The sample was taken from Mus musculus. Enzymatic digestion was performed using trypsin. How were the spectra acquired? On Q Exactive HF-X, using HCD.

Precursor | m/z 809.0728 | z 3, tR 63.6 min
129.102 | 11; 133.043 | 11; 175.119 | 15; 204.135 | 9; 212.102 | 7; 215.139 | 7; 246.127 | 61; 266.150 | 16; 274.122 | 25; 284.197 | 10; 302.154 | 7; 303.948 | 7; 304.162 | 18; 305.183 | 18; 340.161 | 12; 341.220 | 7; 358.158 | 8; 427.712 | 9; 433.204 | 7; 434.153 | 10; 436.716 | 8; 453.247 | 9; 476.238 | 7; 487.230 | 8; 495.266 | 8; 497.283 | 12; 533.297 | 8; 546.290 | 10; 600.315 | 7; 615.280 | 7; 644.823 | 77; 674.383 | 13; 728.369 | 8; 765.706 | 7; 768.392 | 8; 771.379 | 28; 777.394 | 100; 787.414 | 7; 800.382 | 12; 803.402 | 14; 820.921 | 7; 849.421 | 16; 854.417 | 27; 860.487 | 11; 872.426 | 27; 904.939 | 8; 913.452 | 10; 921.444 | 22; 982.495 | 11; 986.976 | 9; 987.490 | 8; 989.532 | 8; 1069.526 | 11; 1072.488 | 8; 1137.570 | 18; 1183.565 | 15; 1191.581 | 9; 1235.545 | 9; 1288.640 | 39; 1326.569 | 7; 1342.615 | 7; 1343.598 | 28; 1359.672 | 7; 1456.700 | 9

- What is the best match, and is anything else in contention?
  IPNQFQGSPPAPSDESVKIEER [0.99]

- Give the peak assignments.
  * 175.12 = y1+
* 304.16 = y2+
* 433.20 = y3+
* 546.29 = y4+
* 674.38 = y5+
* 860.49 = y7+
* 989.53 = y8+
* 495.27 = y8++
* 1191.58 = y10+
* 1288.64 = y11+
* 644.82 = y11++
* 1359.67 = y12+
* 777.39 = y14++
* 849.42 = y16++
* 913.45 = y17++
* 986.98 = y18++
* 771.38 = y21+++
* 453.25 = b4+
* 600.32 = b5+
* 728.37 = b6+
* 872.43 = b8+
* 1137.57 = b11+
* 768.39 = y14-H2O++
* 904.94 = y17-NH3++
* 854.42 = b8-H2O+
* 803.40 = precursor-NH3+++
* 212.10 = int PN
* 266.15 = int PPA
* 340.16 = int PNQ
* 487.23 = int PNQF